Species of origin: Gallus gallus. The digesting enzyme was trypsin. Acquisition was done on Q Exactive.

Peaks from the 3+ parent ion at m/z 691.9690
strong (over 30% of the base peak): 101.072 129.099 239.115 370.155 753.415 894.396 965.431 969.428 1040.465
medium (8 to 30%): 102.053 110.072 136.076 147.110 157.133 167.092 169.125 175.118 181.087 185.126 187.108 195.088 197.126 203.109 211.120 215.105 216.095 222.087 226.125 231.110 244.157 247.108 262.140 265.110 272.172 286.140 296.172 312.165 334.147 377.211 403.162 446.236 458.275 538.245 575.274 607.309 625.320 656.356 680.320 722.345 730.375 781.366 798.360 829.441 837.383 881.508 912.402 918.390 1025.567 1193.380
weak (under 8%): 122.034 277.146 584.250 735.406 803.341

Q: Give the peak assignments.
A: 147.11 [y1 +K]; 262.14 [y2 +D]; 656.36 [y6]; 753.42 [y7 +P]; 377.21 [y7 2+]; 881.51 [y8 +K]; 803.34 [y14 2+]; 918.39 [y16 2+ +MV]; 239.12 [b2 +TH]; 370.16 [b3 +M]; 584.25 [b5 +VD]; 1193.38 [b10]; 735.41 [y7-H2O]; 211.12 [a2]; 607.31 [int(PPTPVD)]; 110.07 [imm. H]

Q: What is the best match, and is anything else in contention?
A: THMVDSC[+45.9877]DEEKPPTPVDK (confident)

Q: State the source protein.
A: Leukocyte surface antigen CD47 (CD47, A0A8V0XHV1), residues 130 to 147; it is shared, with other genes numbering 1.

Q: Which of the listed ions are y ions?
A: y1, y2, y6, y7, y8, y14 and y16.

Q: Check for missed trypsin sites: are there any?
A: There are none.

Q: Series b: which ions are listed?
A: b2, b3, b5 and b10.